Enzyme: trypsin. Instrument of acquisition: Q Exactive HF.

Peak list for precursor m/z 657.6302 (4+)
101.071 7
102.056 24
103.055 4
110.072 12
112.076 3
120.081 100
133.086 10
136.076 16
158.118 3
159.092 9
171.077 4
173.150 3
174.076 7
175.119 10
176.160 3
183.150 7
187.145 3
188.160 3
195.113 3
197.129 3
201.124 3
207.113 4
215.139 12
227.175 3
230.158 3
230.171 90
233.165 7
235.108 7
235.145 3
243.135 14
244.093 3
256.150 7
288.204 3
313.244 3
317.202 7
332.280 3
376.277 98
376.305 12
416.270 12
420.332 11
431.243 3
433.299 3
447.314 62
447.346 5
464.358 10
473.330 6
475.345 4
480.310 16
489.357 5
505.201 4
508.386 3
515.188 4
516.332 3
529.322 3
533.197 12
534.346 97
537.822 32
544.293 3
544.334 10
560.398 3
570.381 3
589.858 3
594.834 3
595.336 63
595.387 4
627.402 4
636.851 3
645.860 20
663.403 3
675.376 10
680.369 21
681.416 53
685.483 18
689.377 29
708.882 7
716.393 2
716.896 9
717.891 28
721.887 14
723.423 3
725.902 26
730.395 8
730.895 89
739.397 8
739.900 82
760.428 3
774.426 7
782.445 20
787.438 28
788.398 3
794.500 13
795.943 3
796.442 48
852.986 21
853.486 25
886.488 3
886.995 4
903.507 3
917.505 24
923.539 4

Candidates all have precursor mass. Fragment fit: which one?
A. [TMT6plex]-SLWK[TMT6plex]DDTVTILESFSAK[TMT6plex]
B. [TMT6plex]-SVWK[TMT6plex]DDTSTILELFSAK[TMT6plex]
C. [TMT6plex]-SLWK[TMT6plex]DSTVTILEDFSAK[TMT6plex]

The peptide is [TMT6plex]-SVWK[TMT6plex]DDTSTILELFSAK[TMT6plex] (B). Counting the matched b and y ions gives 5 for A, 17 for B and 6 for C.

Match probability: 99%
Labelled peaks: immonium E (102.06), immonium F (120.08), immonium W (159.09), int. TI-CO (187.15), int. TI-H2O (197.13), int. FS-CO (207.11), int. TI (215.14), int. IL (227.18), cleaved tag (230.17), int. FS (235.11), int. LE (243.14), b1 (317.20), y1 (376.28), b2 (416.27), y2 (447.31), b4^2+ (480.31), y3-H2O (516.33), y3 (534.35), b5^2+ (537.82), b6^2+ (595.34), b7-H2O^2+ (636.85), b7^2+ (645.86), y4-H2O (663.40), b8-H2O^2+ (680.37), y4 (681.42), b8^2+ (689.38), b9-H2O^2+ (730.90), b9^2+ (739.90), b10-H2O^2+ (787.44), y5 (794.50), b10^2+ (796.44), b11^2+ (852.99), b11^2+ 13C (853.49), b12^2+ (917.51), y6 (923.54)